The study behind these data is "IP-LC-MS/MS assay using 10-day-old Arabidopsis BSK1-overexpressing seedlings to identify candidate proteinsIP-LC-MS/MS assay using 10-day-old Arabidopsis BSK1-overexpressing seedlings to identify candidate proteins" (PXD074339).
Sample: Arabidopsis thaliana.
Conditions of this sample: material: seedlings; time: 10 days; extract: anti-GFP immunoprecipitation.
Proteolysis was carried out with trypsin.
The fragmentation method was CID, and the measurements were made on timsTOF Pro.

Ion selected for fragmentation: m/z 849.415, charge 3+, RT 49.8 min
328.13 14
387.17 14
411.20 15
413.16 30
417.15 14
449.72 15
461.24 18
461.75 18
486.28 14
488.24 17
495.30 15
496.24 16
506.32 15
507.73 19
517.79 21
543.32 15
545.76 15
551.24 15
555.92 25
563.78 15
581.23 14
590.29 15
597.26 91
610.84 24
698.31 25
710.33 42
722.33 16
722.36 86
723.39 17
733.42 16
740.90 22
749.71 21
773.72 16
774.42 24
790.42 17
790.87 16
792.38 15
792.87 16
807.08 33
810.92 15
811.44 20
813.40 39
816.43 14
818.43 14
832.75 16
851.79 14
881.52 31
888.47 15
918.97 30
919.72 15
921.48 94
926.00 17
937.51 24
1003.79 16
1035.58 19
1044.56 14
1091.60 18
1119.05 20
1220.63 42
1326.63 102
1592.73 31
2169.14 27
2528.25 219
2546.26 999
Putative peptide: EGLC(+57.02)HISELSAEWLAKPEDAYK
Probability correct: 0.90
Cleavages seen: 9 of 21; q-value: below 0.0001; Observed mass: 2545.223 Da
Identified fragments:
328.13 14 unassigned
387.17 14 unassigned
411.20 15 unassigned
413.16 30 unassigned
417.15 14 unassigned
449.72 15 unassigned
461.24 18 y8++
461.75 18 unassigned
486.28 14 unassigned
488.24 17 unassigned
495.30 15 unassigned
496.24 16 y4
506.32 15 unassigned
507.73 19 unassigned
517.79 21 y9++
543.32 15 unassigned
545.76 15 unassigned
551.24 15 unassigned
555.92 25 unassigned
563.78 15 b10++
581.23 14 unassigned
590.29 15 unassigned
597.26 91 unassigned
610.84 24 unassigned
698.31 25 unassigned
710.33 42 b6
722.33 16 y6
722.36 86 unassigned
723.39 17 unassigned
733.42 16 unassigned
740.90 22 unassigned
749.71 21 unassigned
773.72 16 unassigned
774.42 24 unassigned
790.42 17 unassigned
790.87 16 unassigned
792.38 15 unassigned
792.87 16 unassigned
807.08 33 unassigned
810.92 15 y14++
811.44 20 unassigned
813.40 39 b14++
816.43 14 unassigned
818.43 14 unassigned
832.75 16 unassigned
851.79 14 unassigned
881.52 31 unassigned
888.47 15 unassigned
918.97 30 y16++
919.72 15 unassigned
921.48 94 y8
926.00 17 unassigned
937.51 24 unassigned
1003.79 16 unassigned
1035.58 19 unassigned
1044.56 14 unassigned
1091.60 18 unassigned
1119.05 20 b20++
1220.63 42 y10
1326.63 102 b12
1592.73 31 unassigned
2169.14 27 unassigned
2528.25 219 unassigned
2546.26 999 unassigned